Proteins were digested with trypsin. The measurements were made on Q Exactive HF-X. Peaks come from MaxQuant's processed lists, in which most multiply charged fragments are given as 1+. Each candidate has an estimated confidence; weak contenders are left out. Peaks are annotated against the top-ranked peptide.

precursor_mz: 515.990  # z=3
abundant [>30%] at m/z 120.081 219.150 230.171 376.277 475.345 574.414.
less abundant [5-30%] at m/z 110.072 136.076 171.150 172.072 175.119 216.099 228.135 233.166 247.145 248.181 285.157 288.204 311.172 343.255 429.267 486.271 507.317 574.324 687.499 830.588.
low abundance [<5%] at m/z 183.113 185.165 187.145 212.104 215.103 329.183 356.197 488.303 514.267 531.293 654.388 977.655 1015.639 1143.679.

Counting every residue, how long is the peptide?
Length: 12 residues.

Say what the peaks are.
120.081 is immonium F, 172.072 is internal-GN, 216.099 is internal-NT, 219.150 is a2, 228.135 is internal-NL, 230.171 is cleaved tag, 247.145 is b2, 285.157 is internal-IGN, 311.172 is internal-LNT-H2O, 329.183 is internal-LNT, 376.277 is y1, 475.345 is y2, 514.267 is b5-NH3, 531.293 is b5, 574.414 is y3, 687.499 is y4

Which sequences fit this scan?
VFIGNLNTLVVK[TMT6plex]
Est. probability: 0.99

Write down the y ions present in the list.
y1, y2, y3 and y4.

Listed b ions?
b2 and b5.

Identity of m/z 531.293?
m/z 531.293 corresponds to b5, i.e. the first 5 residues (VFIGN), charge 1+.

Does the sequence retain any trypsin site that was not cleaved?
No site was missed.